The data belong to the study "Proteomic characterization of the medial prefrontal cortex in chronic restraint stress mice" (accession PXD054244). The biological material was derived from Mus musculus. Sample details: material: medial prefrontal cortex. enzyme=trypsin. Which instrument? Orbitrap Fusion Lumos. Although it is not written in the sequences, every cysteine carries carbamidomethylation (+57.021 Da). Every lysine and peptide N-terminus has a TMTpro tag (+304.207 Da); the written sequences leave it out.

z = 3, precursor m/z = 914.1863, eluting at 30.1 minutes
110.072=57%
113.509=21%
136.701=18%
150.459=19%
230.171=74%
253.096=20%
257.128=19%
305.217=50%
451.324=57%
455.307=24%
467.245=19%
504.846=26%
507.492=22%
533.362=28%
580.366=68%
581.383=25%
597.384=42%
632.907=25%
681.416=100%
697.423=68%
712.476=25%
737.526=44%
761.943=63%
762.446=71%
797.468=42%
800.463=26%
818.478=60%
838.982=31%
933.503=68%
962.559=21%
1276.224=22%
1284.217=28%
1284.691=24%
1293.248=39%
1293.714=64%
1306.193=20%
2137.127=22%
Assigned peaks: y1 +K at 451.324; y2 +E at 580.366; y3 +T at 681.416; y4 +H at 818.478; y5 +D at 933.503; b1 +K at 737.526; b3++ +AT at 455.307; b4++ +V at 504.846; b5++ +G at 533.362; b6++ +Q at 597.384; b7++ +A at 632.907; b8++ +E at 697.423; b9++ +E at 761.943; b10++ +A at 797.468; y4-H2O at 800.463; b11-H2O++ at 838.982; internal DH at 253.096; internal GQA at 257.128; imm. H at 110.072; cleaved tag at 305.217; b9++ M+1 at 762.446
Match: KATVGQAEEATIDHTEK
Confidence: confident
Runners-up: none
Calculated monoisotopic mass: 2739.5225 Da
Cleavages seen: 14 of 16
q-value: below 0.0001
Protein's organism: Mus musculus
Order taken from the database: A2-T3, T11-I12